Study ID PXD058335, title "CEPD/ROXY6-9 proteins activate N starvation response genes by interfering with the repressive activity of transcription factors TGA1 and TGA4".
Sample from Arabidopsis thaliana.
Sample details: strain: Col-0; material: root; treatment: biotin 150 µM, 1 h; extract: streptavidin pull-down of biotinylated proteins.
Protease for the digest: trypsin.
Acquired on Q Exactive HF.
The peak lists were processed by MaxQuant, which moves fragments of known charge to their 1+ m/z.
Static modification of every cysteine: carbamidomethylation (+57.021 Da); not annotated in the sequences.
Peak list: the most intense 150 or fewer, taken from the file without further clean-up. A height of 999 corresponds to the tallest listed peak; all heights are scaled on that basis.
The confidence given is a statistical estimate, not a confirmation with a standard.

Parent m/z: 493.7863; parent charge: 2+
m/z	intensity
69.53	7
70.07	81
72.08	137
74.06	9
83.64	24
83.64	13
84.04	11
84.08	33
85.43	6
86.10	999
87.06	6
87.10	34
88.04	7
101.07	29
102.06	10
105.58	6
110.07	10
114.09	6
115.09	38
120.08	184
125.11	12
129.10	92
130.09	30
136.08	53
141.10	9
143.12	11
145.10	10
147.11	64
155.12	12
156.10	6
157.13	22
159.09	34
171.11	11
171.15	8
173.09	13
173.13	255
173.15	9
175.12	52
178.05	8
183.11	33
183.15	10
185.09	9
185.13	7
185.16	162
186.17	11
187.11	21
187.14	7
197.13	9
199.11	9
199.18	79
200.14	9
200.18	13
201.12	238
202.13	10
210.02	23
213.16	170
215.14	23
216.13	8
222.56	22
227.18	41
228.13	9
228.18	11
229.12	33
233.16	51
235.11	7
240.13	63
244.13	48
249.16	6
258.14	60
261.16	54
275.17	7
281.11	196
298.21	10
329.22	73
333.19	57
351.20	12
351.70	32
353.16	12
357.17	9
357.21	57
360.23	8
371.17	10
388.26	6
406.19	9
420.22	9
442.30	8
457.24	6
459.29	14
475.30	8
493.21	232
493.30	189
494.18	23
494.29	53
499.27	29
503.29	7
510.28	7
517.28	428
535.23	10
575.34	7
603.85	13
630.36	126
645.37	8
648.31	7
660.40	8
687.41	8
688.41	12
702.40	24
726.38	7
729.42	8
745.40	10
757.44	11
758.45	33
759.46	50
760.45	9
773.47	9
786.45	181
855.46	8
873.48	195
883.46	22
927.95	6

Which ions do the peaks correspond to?
ion	m/z
imm. P	70.07
imm. V	72.08
imm. K-NH3	84.08
imm. L/I	86.10
imm. L/I isotope	87.10
y(1)-H2O	129.10
y(1)-NH3	130.09
y(1)	147.11
imm. W	159.09
a(2)	173.13
b(2)-H2O	183.11
int. PS	185.09
int. VI-CO	185.16
int. VI-CO isotope	186.17
b(2)	201.12
b(2) isotope	202.13
int. VI	213.16
b(3)-H2O	240.13
int. SGV	244.13
b(3)	258.14
a(4)	329.22
y(2)	333.19
int. PSW-H2O	353.16
b(4)	357.21
int. PSW	371.17
y(3)	420.22
y(4)-H2O	499.27
y(4)	517.28
y(5)	630.36
y(6)	729.42
y(7)	786.45
y(8)	873.48

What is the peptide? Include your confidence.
{"LSGVIPSWK": "very strong"}

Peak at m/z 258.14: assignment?
m/z 258.14 is identified as b(3), representing the first 3 residues (LSG), charge 1+.

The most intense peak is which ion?
The peak at m/z 86.10 comes from imm. L/I, that is, the immonium ion of leucine or isoleucine.

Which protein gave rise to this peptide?
Serine aminopeptidase S33 domain-containing protein (AN1_LOCUS10407, A0A654F5J5), residues 175 to 183; number of other genes with the same peptide: 2.

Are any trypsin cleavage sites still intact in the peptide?
It has none.